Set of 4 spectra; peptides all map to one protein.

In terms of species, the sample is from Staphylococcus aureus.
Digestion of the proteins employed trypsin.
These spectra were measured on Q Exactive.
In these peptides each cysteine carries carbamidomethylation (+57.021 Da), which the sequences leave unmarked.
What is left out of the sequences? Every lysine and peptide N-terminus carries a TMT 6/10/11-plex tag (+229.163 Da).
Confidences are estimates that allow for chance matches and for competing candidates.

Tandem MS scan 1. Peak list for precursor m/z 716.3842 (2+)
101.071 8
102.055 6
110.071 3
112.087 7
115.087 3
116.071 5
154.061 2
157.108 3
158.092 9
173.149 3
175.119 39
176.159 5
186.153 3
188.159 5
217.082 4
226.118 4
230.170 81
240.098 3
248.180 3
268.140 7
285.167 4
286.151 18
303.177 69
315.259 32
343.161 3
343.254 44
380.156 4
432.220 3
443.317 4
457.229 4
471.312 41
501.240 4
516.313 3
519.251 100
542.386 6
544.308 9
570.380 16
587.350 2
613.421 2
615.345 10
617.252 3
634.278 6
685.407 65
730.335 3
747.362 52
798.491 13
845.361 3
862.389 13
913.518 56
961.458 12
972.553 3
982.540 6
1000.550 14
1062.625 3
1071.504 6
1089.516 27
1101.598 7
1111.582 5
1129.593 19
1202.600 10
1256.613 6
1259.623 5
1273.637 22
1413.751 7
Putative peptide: IQVDLDSEQR [99%]
Peaks accounted for:
y4 519.251
intact tag 230.170
y2 303.177
b4 685.407
b6 913.518
y6 747.362
b1 343.254
b2 471.312
y1 175.119
a1 315.259
y9 1089.516
b8 1129.593
y2-NH3 286.151
b3 570.380
b7 1000.550
b5 798.491
y7 862.389
y8 961.458
y1-NH3 158.092
immonium Q 101.071
a8 1101.598
immonium R-NH3 112.087
y5 634.278
immonium E 102.055
a3 542.386
b7-H2O 982.540
y9-H2O 1071.504
b8-H2O 1111.582
a2 443.317
int. SE 217.082
y4-H2O 501.240
y2-H2O 285.167
y3 432.220
y1-H2O 157.108
y5-NH3 617.252
a7 972.553
int. QVD 343.161
y7-NH3 845.361
y6-NH3 730.335

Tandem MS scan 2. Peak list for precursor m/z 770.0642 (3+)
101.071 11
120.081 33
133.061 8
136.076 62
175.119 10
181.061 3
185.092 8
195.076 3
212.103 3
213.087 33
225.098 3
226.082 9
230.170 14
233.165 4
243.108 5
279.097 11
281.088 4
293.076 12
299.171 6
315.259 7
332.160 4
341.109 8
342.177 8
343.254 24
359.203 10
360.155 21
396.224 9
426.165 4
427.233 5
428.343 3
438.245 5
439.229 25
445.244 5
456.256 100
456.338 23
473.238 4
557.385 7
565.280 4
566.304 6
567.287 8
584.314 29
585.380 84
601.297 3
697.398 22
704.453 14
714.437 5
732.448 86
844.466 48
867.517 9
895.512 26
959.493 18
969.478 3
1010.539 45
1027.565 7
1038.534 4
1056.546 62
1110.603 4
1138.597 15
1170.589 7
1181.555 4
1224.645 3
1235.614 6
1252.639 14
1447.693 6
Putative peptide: LLEFYDQNPDFIQPPSR [99%]
Peaks accounted for:
y4 456.256
b4 732.448
b3 585.380
y9 1056.546
immonium Y 136.076
y7 844.466
b6 1010.539
int. PD 213.087
immonium F 120.081
y5 584.314
b5 895.512
y4-NH3 439.229
b1 343.254
b2 456.338
y6 697.398
int. PDF 360.155
y8 959.493
b7 1138.597
intact tag 230.170
b8 1252.639
a4 704.453
int. YD 279.097
immonium Q 101.071
y1 175.119
y3 359.203
a5 867.517
int. PS 185.092
y3-NH3 342.177
y5-NH3 567.287
a1 315.259
a3 557.385
y10 1170.589
b10-NH3 1447.693
b8-NH3 1235.614
y5-H2O 566.304
b4-H2O 714.437
y4-H2O 438.245
int. QN 243.108
int. FYD 426.165
int. PDFI 473.238
a7 1110.603
y9-H2O 1038.534
int. PDFIQ 601.297
a8 1224.645
a2 428.343
int. NP 212.103

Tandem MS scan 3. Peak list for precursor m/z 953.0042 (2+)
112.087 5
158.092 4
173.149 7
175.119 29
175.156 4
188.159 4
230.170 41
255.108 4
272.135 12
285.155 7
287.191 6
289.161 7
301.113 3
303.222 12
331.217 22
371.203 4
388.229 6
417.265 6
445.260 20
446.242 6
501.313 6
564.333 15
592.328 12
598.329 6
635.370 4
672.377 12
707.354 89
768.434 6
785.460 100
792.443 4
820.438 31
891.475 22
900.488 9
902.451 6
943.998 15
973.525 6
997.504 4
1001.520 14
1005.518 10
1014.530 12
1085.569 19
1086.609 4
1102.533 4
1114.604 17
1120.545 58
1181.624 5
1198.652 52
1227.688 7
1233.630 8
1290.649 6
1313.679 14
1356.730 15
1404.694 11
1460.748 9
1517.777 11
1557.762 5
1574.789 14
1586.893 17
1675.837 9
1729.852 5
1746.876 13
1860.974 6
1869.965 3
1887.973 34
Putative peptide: TNFDLANDLGNLVNR [99%]
Peaks accounted for:
y7 785.460
b4 707.354
b8 1120.545
y11 1198.652
intact tag 230.170
b5 820.438
y1 175.119
b1 331.217
b6 891.475
b2 445.260
y10 1085.569
a3 564.333
precursor-H2O^2 943.998
y12 1313.679
y14 1574.789
y2-NH3 272.135
y6 672.377
a1 303.222
y9 1014.530
b3 592.328
b11 1404.694
b12 1517.777
b7 1005.518
y13 1460.748
y8 900.488
b9 1233.630
y2 289.161
int. LGN 285.155
y4 501.313
y5-NH3 598.329
b10 1290.649
y7-NH3 768.434
y3 388.229
a2 417.265
immonium R-NH3 112.087
y11-NH3 1181.624
y14-NH3 1557.762
y9-NH3 997.504
b8-H2O 1102.533
y1-NH3 158.092
y3-NH3 371.203
a5 792.443
int. AND 301.113

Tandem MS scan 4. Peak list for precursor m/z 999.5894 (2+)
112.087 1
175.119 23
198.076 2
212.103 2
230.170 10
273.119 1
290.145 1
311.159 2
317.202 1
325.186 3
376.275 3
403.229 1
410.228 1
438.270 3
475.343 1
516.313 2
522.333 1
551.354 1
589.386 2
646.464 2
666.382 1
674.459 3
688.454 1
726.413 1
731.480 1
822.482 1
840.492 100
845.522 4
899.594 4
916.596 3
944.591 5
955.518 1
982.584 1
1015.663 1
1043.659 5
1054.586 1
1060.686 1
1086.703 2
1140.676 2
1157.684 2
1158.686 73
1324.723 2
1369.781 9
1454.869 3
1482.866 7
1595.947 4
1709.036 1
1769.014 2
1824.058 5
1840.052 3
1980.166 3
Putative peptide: SKGNVVDPNILIDR [99%]
Peaks accounted for:
y7 840.492
b7 1158.686
y1 175.119
intact tag 230.170
b9 1369.781
b10 1482.866
b13 1824.058
b6 1043.659
b5 944.591
b4 845.522
b11 1595.947
a5 916.596
int. PNI 325.186
b2 674.459
int. PNIL 438.270
a10 1454.869
y12 1324.723
int. PN 212.103
y4 516.313
a2 646.464
b7-H2O 1140.676
b3 731.480
y8 955.518
y7-H2O 822.482
y2 290.145
b1 317.202
y2-NH3 273.119
b12 1709.036
y3 403.229
y9 1054.586
int. PNILI 551.354
y6-NH3 726.413
int. PNILID 666.382
a6 1015.663
immonium R-NH3 112.087

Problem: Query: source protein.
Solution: Methionine--tRNA ligase (metG, P67578).

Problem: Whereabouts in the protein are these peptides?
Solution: LLEFYDQNPDFIQPPSR (181-197), SKGNVVDPNILIDR (312-325), TNFDLANDLGNLVNR (356-370), IQVDLDSEQR (583-592).

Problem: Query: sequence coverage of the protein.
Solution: They account for 56 of the protein's 657 residues (9%).